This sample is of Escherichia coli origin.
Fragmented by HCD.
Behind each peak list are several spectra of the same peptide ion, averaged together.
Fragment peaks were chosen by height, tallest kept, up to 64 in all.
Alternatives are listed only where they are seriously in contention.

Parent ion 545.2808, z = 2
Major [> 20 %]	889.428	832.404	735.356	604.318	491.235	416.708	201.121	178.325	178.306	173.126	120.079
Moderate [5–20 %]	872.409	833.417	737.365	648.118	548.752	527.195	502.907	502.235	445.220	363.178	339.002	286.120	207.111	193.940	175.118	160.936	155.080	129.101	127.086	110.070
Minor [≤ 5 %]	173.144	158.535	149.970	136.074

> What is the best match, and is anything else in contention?
SIGPMLQGMR (confidence 0.99)

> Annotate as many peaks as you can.
y1 (175.12), y3 (363.18), y4 (491.24), y5 (604.32), y6 (735.36), y7 (832.40), y7(2+) (416.71), y8 (889.43), y8(2+) (445.22), b2 (201.12), y8-17 (872.41), a2 (173.13), int GP-28 (127.09), int GP (155.08), int GPM (286.12), y7+i (833.42)

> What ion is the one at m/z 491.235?
m/z 491.235 is y4: the last 4 residues (QGMR), charge 1+.

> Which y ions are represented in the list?
y1, y3, y4, y5, y6, y7 and y8.